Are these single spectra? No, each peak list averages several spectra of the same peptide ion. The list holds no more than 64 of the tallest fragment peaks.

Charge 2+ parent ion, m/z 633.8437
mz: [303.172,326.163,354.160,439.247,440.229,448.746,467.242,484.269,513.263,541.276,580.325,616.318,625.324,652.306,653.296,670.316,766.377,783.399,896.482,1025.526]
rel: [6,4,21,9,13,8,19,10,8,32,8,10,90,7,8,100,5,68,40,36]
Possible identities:
* QLELIETHQR	99%
Molecular formula: C54H91N17O18
Theoretical neutral mass: 1265.6728 Da
Intensity explained: 95%
Bond coverage: 7 of 9
Peak annotations: y2 at 303.172, y3 at 440.229, y4 at 541.276, y5 at 670.316, y6 at 783.399, y7 at 896.482, y7^2 at 448.746, y8 at 1025.526, y8^2 at 513.263, b4 at 484.269, y5-H2O at 652.306, y5-NH3 at 653.296, y6-NH3 at 766.377, b3-NH3 at 354.160, b4-NH3 at 467.242, b5-NH3 at 580.325, precursor-NH3^2 at 625.324

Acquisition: Biological source: Zea mays. Fragmented by CID.